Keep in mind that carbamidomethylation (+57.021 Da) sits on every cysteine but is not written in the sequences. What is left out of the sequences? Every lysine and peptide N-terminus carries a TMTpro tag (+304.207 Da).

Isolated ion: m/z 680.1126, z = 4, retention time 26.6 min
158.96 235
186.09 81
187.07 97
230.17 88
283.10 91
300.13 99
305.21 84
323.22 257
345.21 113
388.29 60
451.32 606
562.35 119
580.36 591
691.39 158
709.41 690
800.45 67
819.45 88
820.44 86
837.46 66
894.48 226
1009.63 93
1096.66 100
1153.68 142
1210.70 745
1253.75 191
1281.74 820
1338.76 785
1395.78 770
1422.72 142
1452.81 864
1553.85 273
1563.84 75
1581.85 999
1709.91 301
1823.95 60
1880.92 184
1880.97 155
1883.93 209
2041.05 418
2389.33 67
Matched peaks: 451.32: y1 | 580.36: y2 | 709.41: y3 | 837.46: y4 | 894.48: y5 | 1009.63: b5 | 1096.66: b6 | 1153.68: b7 | 1210.70: b8 | 1281.74: b9 | 1338.76: b10 | 1395.78: b11 | 1452.81: b12 | 1581.85: b13 | 1709.91: b14 | 1823.95: b15 | 1880.97: b16 | 562.35: y2-H2O | 691.39: y3-H2O | 819.45: y4-H2O | 820.44: y4-NH3 | 1563.84: b13-H2O | 1253.75: a9 | 1553.85: a13 | 186.09: internal GQ | 187.07: internal GE | 300.13: internal QNG | 305.21: whole tag
Proposed sequence: KSAGGSGGAGGGEQNGQEEK
Match probability: 99%
Mods: only the fixed ones
Elemental formula: C93[13C]21H188N28[15N]6O41
Calculated monoisotopic mass: 2716.4198 Da
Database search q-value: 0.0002
Protein match: Mothers against decapentaplegic homolog 2 (Smad2, O70436)
Residues the ladder does not order: K1-G5

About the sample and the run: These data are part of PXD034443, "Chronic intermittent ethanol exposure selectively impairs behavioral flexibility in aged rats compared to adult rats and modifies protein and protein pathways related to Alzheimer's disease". This one is from Rattus norvegicus. The sample: material: hippocampus; time: aged (70 weeks old at start); tmt mix: ethanol gavage and water gavage rats; fraction: 1. Enzyme: trypsin. Acquisition was done on Q Exactive HF.